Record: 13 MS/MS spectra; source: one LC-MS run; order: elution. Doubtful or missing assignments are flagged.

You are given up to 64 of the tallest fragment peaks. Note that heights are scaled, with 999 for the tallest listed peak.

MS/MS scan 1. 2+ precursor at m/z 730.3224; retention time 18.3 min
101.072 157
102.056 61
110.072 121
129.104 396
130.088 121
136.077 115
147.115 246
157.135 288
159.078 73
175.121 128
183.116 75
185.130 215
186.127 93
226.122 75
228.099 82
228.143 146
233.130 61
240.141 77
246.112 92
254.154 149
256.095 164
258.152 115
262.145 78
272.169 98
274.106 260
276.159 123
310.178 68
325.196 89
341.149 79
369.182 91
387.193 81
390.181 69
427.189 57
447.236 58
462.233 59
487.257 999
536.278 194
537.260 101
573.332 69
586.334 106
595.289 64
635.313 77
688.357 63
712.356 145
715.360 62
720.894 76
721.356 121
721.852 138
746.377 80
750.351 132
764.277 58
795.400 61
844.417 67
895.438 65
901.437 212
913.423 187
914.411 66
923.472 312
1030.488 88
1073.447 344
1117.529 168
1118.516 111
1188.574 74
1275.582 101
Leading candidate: DGTIC[Carbamidomethyl]YDSTHYK 99%
Chemical formula: C62H90N16O23S
Protein match: Aldo-keto reductase family 1 member A1 (AKR1A1, P14550)
Position in protein: 130-141
Taxon: Homo sapiens
Specificity: one end was not made by the enzyme
Order taken from the database: D1-T3, S8-T9
Ions assigned:
immonium H	110.072
y1-H2O	129.104
y1-NH3	130.088
immonium Y	136.077
y1	147.115
a3	246.112
b3-H2O	256.095
b3	274.106
y2	310.178
b4-H2O	369.182
b4	387.193
y3	447.236
y5	635.313
y6	750.351
y7	913.423
y8	1073.447

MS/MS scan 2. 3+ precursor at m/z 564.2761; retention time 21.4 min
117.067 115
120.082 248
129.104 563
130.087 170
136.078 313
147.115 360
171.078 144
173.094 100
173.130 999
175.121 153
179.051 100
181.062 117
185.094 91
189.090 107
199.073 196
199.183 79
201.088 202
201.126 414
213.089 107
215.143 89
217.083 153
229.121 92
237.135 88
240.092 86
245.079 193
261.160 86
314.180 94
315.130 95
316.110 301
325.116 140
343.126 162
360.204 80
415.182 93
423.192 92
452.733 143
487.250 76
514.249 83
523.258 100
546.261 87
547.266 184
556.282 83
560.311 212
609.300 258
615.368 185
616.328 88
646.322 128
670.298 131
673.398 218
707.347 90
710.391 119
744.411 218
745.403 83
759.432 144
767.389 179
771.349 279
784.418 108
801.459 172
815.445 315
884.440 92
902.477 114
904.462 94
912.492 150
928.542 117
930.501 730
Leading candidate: ESGSLSPEHGPVVVHC[Carbamidomethyl] 99%
Chemical formula: C71H111N21O25S
Protein match: Tyrosine-protein phosphatase non-receptor type 1 (PTPN1, P18031)
Position in protein: 200-215
Taxon: Homo sapiens
Specificity: one end was not made by the enzyme
Order taken from the database: E1-S2, G3-L5, S6-E8, G10-V12
Ions assigned:
y1	179.051
a2	189.090
b2-H2O	199.073
b2	217.083
y2	316.110
b4-H2O	343.126
y3	415.182
y8^2	452.733
y4	514.249
y11^2	609.300
y7	767.389
y8	904.462

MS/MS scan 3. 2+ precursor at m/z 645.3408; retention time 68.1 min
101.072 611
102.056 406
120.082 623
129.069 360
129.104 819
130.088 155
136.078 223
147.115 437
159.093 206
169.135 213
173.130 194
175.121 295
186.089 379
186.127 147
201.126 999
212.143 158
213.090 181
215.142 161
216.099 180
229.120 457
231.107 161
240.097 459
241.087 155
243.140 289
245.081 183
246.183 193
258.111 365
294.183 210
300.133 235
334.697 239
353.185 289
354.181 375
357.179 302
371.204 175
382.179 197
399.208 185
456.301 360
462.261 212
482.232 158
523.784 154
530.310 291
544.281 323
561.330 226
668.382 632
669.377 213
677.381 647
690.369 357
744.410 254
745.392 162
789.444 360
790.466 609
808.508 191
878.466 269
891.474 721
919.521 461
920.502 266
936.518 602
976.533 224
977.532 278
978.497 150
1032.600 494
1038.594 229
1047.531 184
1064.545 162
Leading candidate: GGANVFTVSYFK 99%
Chemical formula: C61H88N14O17
Protein match: Aspartate--tRNA ligase, cytoplasmic (DARS1, P14868)
Position in protein: 230-241
Taxon: Homo sapiens
Specificity: one end was not made by the enzyme
Order taken from the database: G1-A3, T7-V8, S9-Y10
Ions assigned:
immonium F	120.082
y1-H2O	129.104
y1-NH3	130.088
immonium Y	136.078
y1	147.115
b3	186.089
y2	294.183
b4	300.133
b5-NH3	382.179
b5	399.208
y4	544.281
y6	744.410
y7	891.474

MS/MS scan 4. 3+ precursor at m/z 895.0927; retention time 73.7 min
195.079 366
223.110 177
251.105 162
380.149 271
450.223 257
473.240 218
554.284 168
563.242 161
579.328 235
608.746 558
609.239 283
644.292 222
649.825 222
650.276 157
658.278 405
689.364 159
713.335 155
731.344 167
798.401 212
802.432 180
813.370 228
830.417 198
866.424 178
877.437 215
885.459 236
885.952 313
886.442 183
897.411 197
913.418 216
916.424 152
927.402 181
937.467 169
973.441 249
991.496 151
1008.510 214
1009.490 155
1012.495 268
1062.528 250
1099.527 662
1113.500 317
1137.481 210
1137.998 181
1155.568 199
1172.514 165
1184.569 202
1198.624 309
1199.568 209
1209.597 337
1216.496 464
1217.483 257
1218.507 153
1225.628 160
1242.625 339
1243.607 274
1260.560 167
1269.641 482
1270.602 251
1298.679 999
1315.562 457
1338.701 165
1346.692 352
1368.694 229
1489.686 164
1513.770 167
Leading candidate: ANEFHDVNC[Carbamidomethyl]EVVAVSVDSHFSHLA 90%
Chemical formula: C116H171N33O39S
Protein match: Thioredoxin-dependent peroxide reductase, mitochondrial (PRDX3, P30048)
Position in protein: 119-142
Taxon: Homo sapiens
Specificity: one end was not made by the enzyme
Order taken from the database: A1-V7, C9-E10, A13-V14, S18-S21, H22-A24
Ions assigned:
b10^2	608.746
b11^2	658.278
y7	798.401
b7	813.370
y8	913.418
b8	927.402
y9	1012.495
y10	1099.527
b21^2	1172.514
b10	1216.496
y12	1269.641
b11	1315.562
y13	1368.694

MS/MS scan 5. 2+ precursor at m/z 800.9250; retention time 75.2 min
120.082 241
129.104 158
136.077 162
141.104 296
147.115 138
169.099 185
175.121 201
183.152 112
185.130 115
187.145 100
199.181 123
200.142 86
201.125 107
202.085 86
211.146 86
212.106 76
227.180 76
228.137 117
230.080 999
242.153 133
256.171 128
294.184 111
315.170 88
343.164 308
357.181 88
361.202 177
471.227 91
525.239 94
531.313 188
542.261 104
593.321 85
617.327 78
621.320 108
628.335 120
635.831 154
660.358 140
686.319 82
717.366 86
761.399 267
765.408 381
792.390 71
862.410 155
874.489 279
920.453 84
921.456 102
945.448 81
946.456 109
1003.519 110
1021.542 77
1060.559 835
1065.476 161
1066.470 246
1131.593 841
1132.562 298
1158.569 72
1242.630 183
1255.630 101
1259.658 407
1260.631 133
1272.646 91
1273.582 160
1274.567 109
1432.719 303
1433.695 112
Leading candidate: APPEGQTVLDGLEFK 30%; alternatively something else 70%
Ions assigned:
immonium F	120.082
y1-H2O	129.104
a2	141.104
y1	147.115
b2	169.099
y2	294.184
y5	593.321
y14^2	765.408
p-NH3^2	792.390
y9	1021.542
y10-H2O	1131.593
y13	1432.719

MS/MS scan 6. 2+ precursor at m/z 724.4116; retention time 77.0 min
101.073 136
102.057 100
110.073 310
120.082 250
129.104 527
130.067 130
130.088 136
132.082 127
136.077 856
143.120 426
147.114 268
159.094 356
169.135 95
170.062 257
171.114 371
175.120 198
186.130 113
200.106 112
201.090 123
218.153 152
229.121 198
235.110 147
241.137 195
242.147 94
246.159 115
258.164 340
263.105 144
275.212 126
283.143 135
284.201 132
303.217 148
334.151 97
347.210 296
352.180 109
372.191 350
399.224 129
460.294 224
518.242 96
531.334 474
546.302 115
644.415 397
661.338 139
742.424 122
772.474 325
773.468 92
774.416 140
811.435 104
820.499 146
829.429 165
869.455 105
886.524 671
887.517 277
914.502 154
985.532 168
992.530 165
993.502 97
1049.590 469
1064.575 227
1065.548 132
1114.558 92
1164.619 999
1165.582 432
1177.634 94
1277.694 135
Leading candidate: GLIDYNQLALTAR 99%
Chemical formula: C64H106N18O20
Protein match: Serine hydroxymethyltransferase, mitochondrial (SHMT2, P34897)
Position in protein: 202-214
Taxon: Homo sapiens
Specificity: one end was not made by the enzyme
Order taken from the database: G1-L2
Ions assigned:
immonium Q	101.073
immonium Y	136.077
a2	143.120
b2	171.114
y1	175.120
int ID	229.121
y2	246.159
b3	284.201
y3	347.210
b4	399.224
y4	460.294
y5	531.334
y6	644.415
y7	772.474
y8	886.524
y9	1049.590
y10	1164.619
y11	1277.694

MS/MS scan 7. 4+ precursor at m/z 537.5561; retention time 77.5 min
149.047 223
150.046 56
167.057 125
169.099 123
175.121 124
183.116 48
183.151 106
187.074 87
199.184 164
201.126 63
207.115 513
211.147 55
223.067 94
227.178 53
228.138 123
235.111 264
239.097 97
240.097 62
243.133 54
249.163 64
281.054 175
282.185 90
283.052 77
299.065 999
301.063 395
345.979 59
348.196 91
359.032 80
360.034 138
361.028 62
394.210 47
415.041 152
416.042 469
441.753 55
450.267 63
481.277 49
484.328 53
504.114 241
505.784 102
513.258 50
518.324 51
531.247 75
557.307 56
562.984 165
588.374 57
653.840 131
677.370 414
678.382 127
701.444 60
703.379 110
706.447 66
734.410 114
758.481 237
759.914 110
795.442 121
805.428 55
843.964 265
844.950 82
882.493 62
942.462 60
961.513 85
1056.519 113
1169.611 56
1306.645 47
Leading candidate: AYLLPAIVHINHQPYLER 99%
Chemical formula: C101H155N27O25
Protein match: Probable ATP-dependent RNA helicase DDX17 (DDX17, Q92841)
Position in protein: 224-241
Taxon: Homo sapiens
Specificity: one end was not made by the enzyme
Order taken from the database: A1-Y2, P14-E17
Ions assigned:
y1	175.121
a2	207.115
b2	235.111
int LPA	282.185
b3	348.196
y6-H2O^2	394.210
y14^3	562.984
y10^2	653.840
y5	677.370
y11^2	703.379
y12^2	759.914
y13^2	795.442
y6	805.428
y14^2	843.964
y7	942.462
y8	1056.519
y9	1169.611
y10	1306.645

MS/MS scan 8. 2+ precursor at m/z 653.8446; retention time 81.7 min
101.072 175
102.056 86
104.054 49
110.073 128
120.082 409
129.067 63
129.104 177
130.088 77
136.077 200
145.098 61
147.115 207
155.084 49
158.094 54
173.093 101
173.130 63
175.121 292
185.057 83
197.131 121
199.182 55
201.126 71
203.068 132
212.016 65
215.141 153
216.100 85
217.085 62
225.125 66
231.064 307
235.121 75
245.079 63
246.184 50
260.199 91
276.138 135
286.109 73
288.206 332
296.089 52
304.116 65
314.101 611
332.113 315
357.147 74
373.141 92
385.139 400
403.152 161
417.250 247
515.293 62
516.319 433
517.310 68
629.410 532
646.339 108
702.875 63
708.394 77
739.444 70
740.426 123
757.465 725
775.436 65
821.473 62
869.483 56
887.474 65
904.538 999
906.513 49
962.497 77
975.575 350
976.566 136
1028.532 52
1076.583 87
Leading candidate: DDTAFQIVELR 99%
Chemical formula: C57H91N15O20
Protein match: SUN domain-containing protein 1 (SUN1, O94901)
Position in protein: 751-761
Taxon: Homo sapiens
Specificity: one end was not made by the enzyme
Order taken from the database: none
Ions assigned:
immonium Q	101.072
immonium E	102.056
immonium F	120.082
int TA-CO	145.098
int TA-H2O	155.084
y1-NH3	158.094
int TA	173.093
y1	175.121
a2	203.068
int DT	217.085
b2	231.064
int FQ	276.138
y2	288.206
a3	304.116
b3-H2O	314.101
b3	332.113
b4-H2O	385.139
b4	403.152
y3	417.250
y4	516.319
y5	629.410
y6	757.465
y7	904.538
y8	975.575

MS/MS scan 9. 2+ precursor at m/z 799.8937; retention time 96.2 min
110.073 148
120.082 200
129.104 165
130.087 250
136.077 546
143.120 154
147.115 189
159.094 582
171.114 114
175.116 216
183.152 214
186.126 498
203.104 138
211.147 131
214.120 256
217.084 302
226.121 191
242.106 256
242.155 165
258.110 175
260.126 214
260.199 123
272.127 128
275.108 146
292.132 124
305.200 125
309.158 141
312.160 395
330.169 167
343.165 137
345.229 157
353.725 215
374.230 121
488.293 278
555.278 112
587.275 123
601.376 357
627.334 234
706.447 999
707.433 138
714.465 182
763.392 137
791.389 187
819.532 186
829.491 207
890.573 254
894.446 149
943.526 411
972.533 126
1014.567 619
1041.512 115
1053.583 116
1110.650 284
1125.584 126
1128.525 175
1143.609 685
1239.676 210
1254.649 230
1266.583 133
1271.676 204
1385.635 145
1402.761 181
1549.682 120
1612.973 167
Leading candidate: NVEQSFMTMAAEIK 90%
Chemical formula: C68H111N17O23S2
Protein match: Ras-related protein Rab-1A (RAB1A, P62820)
Position in protein: 160-173
Taxon: Homo sapiens
Specificity: one end was not made by the enzyme
Order taken from the database: N1-V2, T8-E12
Ions assigned:
immonium F	120.082
y1-H2O	129.104
y1-NH3	130.087
y1	147.115
a2	186.126
b2	214.120
y2	260.199
b3	343.165
y7	763.392
y8	894.446
y9	1041.512
y10	1128.525
y12	1385.635

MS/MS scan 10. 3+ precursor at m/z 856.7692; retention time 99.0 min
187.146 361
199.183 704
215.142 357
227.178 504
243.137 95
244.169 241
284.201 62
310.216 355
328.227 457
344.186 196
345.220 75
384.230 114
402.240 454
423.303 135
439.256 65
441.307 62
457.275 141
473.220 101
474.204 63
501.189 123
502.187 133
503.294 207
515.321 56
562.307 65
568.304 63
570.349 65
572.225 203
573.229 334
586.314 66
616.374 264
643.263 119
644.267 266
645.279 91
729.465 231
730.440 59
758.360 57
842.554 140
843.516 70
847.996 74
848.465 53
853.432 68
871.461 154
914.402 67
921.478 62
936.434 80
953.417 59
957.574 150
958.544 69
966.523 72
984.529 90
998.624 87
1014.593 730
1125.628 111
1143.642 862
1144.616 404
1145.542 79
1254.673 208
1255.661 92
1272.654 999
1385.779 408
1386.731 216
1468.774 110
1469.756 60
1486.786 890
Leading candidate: N[Deamidated]GPGFHNDIDSNSTIQEILIPASK 45%; alternatively NGPGFHN[Deamidated]DIDSNSTIQEILIPASK 10%; alternatively something else 45%
Ions assigned (best match):
y4-H2O	384.230
y4	402.240
b5	474.204
y5	515.321
b17^2	914.402
b9	953.417

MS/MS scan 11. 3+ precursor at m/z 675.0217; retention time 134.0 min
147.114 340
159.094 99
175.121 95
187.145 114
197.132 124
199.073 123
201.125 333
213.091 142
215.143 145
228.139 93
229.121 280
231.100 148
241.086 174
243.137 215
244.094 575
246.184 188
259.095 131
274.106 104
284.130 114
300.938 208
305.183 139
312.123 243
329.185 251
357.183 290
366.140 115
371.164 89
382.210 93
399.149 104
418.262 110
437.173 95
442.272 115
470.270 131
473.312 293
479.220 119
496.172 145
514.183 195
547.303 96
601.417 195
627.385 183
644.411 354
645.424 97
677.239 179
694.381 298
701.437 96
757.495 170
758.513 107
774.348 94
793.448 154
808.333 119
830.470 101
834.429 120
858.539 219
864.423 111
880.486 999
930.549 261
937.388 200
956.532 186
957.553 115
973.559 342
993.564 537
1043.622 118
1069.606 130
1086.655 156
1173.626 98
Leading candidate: EEASDYLELDTIK[Carbamyl]NLVK 90%
Chemical formula: C88H143N21O33
Protein match: Endoplasmin (HSP90B1, P14625)
Position in protein: 253-269
Taxon: Homo sapiens
Order taken from the database: A3-L7, N14-L15
Ions assigned:
y1	147.114
a2	231.100
b2-H2O	241.086
y2	246.184
b2	259.095
int ASD	274.106
b3-H2O	312.123
b4-H2O	399.149
y4	473.312
b5-H2O	514.183
y5-NH3	627.385
y5	644.411
b6-H2O	677.239
y6	757.495
b7	808.333
y7	858.539
b8	937.388
y8-NH3	956.532
y8	973.559
y9-NH3	1069.606
y9	1086.655

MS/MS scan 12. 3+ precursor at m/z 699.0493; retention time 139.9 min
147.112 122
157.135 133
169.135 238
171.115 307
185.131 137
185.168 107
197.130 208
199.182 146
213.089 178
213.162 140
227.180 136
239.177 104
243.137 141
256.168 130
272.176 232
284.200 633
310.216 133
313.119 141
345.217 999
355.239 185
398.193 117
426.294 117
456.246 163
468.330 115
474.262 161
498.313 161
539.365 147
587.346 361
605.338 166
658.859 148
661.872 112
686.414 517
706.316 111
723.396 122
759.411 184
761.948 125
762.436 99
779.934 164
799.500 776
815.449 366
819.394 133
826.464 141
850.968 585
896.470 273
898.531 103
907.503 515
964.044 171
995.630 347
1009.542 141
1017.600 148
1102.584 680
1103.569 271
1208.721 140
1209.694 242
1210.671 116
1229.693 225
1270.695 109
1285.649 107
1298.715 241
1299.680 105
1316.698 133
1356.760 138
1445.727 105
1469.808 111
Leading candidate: EGSGLESIISIIHSSLAEPR 90%
Chemical formula: C90H151N25O32
Protein match: Fatty acid synthase (FASN, P49327)
Position in protein: 2486-2505
Taxon: Homo sapiens
Specificity: one end was not made by the enzyme
Order taken from the database: E1-L5, S7-I8, S10-I11, S14-E18, P19-R20
Ions assigned:
y2	272.176
b4-H2O	313.119
y11^2	605.338
y12^2	661.872
y7	759.411
y14^2	761.948
y15^2	826.464
y8	896.470
y9	1009.542
y11	1209.694

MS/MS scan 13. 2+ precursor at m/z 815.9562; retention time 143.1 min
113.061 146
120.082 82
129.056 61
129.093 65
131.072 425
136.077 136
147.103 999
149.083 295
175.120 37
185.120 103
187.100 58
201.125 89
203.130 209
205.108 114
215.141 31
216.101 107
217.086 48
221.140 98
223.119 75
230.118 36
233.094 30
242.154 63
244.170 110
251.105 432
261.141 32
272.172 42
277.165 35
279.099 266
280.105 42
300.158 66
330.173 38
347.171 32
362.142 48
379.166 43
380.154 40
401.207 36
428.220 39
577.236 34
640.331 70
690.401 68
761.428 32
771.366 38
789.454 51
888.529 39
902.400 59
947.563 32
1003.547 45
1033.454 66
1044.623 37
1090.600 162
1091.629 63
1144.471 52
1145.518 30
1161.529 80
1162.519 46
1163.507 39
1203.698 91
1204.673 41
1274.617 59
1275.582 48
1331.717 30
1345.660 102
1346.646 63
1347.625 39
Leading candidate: DALQISDVVMASLLR 65%; alternatively something else 35%
Ions assigned:
y1	175.120
b3	300.158
b4	428.220
y6	690.401
y7	789.454
y8	888.529
y9	1003.547
y10	1090.600
y11	1203.698
y12	1331.717

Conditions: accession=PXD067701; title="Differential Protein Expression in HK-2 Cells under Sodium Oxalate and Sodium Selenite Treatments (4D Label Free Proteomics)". The sample was prepared from Homo sapiens. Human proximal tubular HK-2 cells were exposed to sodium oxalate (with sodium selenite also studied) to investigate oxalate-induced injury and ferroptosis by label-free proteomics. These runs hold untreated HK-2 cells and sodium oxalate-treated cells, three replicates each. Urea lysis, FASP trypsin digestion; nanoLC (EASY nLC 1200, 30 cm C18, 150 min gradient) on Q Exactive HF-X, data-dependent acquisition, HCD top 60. The digesting enzyme was trypsin. Fragmented using HCD.